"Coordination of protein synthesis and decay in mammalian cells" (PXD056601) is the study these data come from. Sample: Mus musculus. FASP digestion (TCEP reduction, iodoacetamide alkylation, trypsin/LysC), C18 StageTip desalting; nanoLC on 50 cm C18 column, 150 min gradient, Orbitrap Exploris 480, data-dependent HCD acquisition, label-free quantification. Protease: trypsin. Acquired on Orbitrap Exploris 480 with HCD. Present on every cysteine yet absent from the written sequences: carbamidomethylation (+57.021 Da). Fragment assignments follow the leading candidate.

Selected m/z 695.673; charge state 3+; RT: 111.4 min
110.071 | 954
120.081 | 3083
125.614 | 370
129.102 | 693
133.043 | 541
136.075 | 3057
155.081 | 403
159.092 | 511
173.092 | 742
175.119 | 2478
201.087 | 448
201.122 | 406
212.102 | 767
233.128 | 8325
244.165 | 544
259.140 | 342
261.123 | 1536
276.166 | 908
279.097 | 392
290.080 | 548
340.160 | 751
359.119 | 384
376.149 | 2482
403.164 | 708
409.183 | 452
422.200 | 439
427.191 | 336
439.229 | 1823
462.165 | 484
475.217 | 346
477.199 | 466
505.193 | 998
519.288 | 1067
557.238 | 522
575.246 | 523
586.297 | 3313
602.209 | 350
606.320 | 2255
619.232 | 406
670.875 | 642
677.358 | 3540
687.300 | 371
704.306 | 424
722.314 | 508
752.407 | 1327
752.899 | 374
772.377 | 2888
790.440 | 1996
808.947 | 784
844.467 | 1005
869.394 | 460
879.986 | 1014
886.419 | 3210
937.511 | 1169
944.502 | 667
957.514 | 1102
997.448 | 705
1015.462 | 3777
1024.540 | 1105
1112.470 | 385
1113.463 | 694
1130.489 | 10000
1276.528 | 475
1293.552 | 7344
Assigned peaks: y1 (175.119), y5 (519.288), y6 (606.320), y7 (677.358), y8 (790.440), y9 (937.511), y10 (1024.540), b2 (173.092), b4 (462.165), b5 (575.246), b6 (722.314), b2-H2O (155.081), b5-H2O (557.238), b6-H2O (704.306), b10-H2O (1130.489), internal PNQ (340.160), internal CEL (403.164), internal PNQS (427.191), immonium F (120.081), immonium C(cam) (133.043)
Peptide matches: {"ATCELFPNQSFLASGSSIR": 0.99}
Modifications: only the fixed ones; Calculated monoisotopic mass: 2083.9997 Da; Share of listed intensity explained: 36%; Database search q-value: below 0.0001; Source protein: Septin-10 (Septin10, Q8C650); Order taken from the database: A1-T2, C3-E4, P7-Q9, G15-I18